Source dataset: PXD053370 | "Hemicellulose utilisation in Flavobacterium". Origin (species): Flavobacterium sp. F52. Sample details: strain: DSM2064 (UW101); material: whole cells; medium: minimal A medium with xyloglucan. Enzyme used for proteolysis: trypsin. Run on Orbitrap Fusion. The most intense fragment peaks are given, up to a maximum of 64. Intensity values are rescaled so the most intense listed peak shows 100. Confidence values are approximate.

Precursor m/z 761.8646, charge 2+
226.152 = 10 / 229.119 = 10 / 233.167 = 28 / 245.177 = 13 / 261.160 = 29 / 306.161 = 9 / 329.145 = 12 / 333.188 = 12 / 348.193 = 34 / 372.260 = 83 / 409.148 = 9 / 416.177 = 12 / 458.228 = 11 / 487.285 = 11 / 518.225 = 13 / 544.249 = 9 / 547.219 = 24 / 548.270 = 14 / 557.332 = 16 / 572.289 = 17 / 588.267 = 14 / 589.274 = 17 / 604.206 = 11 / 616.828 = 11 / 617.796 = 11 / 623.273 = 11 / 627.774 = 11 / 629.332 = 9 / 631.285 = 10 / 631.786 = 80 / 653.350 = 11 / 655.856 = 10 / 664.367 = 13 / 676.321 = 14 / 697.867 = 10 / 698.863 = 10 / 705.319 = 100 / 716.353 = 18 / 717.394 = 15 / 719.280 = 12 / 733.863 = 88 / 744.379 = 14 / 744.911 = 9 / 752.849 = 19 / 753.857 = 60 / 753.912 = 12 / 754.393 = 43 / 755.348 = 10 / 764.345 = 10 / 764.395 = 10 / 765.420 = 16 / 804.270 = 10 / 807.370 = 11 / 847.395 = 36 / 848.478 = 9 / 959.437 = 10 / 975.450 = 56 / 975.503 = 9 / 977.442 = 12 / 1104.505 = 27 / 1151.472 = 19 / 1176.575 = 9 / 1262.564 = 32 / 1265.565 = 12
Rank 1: LFSAEQMNDDPKK (confidence 99%)
Modifications: none
Molecular formula: C65H103N17O23S
Calculated monoisotopic mass: 1521.7133 Da
Precursor mass error: +0.9 ppm
Matched intensity: 51%
Bonds covered: 9 of 12
Precursor neutral mass: 1521.715 Da
Fragment assignments: [(705.319, "y12++"), (372.260, "y3"), (631.786, "y11++"), (975.450, "y8"), (847.395, "y7"), (348.193, "b3"), (1262.564, "y11"), (261.160, "b2"), (233.167, "a2"), (1104.505, "y9"), (752.849, "precursor-H2O++"), (1151.472, "b10"), (716.353, "y6"), (676.321, "b6"), (588.267, "y10++"), (548.270, "b5"), (416.177, "internal SAEQ"), (329.145, "internal AEQ"), (807.370, "b7"), (623.273, "y11-NH3++"), (487.285, "y4"), (226.152, "internal PK")]